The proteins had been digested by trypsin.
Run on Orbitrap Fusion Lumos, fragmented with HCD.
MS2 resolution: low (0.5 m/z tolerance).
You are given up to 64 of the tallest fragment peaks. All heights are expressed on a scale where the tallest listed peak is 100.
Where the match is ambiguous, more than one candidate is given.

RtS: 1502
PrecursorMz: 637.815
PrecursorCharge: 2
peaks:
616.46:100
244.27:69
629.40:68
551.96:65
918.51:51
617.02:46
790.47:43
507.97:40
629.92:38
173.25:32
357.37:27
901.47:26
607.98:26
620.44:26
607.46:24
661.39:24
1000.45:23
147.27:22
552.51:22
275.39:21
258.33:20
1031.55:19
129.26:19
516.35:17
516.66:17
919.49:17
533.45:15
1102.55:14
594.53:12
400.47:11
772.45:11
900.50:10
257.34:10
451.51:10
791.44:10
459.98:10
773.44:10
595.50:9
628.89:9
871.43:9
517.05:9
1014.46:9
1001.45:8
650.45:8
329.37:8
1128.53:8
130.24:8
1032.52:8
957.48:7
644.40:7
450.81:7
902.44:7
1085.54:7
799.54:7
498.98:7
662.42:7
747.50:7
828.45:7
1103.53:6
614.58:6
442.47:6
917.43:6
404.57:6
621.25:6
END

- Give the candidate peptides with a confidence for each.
  (+43.01)-EALQEKEEQK
Match confidence: 0.90

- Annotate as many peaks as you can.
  {"244.27": "b2", "551.96": "y9(2+)", "918.51": "y7", "790.47": "y6", "173.25": "b1", "357.37": "b3", "901.47": "y7-NH3", "661.39": "y5", "1000.45": "b8", "147.27": "y1", "275.39": "y2", "258.33": "y2-NH3", "1031.55": "y8", "129.26": "y1-H2O", "516.66": "y8(2+)", "919.49": "y7+i", "533.45": "y4", "1102.55": "y9", "772.45": "y6-H2O", "900.50": "y7-H2O", "257.34": "y2-H2O", "791.44": "y6+i", "459.98": "y7(2+)", "628.89": "prec-H2O(2+)", "871.43": "b7", "1001.45": "b8+i", "329.37": "a3", "1128.53": "b9", "1032.52": "y8+i", "644.40": "y5-NH3", "450.81": "y7-H2O(2+)", "902.44": "y7-NH3+i", "1085.54": "y9-NH3", "662.42": "y5+i", "1103.53": "y9+i", "614.58": "b5"}

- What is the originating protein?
  Splicing factor 3B subunit 2 (SF3B2, Q13435), residues 538 to 547.

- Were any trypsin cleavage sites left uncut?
  1, C-terminal to K6.

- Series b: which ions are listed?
  b1, b2, b3, b5, b7, b8 and b9.

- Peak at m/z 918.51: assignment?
  At m/z 918.51 the ion is y7, which denotes the last 7 residues (QEKEEQK), charge 1+.